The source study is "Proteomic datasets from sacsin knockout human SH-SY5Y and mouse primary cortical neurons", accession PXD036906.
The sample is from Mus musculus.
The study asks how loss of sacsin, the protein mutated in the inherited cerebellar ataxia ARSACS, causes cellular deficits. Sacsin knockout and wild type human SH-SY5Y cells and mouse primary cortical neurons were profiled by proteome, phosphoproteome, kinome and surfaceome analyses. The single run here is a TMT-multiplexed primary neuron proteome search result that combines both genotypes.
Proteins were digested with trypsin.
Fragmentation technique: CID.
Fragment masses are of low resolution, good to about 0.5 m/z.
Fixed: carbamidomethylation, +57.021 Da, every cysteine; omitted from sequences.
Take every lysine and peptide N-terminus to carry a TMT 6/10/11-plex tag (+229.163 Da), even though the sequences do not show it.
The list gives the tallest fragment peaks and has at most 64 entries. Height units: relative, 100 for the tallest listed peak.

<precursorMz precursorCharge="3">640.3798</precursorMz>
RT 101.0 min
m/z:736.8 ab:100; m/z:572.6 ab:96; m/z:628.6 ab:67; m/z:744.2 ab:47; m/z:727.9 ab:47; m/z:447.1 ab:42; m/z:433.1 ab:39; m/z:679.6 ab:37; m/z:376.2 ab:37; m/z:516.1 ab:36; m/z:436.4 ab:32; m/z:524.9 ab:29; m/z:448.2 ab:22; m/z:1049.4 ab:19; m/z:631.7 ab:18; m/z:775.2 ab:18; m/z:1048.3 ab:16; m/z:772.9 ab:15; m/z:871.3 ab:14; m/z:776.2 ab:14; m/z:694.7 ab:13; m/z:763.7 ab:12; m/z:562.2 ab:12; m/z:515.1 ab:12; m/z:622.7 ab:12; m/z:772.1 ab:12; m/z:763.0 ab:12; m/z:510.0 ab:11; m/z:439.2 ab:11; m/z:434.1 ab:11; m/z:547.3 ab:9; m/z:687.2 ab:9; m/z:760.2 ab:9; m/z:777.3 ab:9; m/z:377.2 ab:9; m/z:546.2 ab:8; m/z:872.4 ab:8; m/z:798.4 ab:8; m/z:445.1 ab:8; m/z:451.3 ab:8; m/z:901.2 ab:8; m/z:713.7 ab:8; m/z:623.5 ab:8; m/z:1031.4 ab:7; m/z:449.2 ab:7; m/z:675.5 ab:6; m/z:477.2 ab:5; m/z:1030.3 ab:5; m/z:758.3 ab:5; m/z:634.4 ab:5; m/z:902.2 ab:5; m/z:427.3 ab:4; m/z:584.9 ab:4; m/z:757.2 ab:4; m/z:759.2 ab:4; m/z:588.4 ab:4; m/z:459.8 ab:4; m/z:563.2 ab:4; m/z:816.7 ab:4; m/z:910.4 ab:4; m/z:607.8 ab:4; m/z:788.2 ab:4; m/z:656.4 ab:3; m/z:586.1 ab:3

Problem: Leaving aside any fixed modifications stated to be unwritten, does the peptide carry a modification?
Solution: No, none.

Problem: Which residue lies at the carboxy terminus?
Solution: Lysine, i.e. K.

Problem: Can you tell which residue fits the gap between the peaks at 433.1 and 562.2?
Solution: The interval measures 129.1 and matches glutamate (E), residue mass 129.0.

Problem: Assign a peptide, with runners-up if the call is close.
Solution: DSVGSLLFPVIEGK
Confidence: firm

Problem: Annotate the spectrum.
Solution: {"376.2": "y1", "377.2": "y1 isotope", "433.1": "y2", "434.1": "y2 isotope", "451.3": "b7++", "524.9": "b8++", "562.2": "y3", "563.2": "y3 isotope", "622.7": "y9++ or b10++", "679.6": "b11++", "694.7": "y11++", "744.2": "y12++ or b12++", "772.1": "b13++", "871.3": "y6", "872.4": "y6 isotope", "1048.3": "b8"}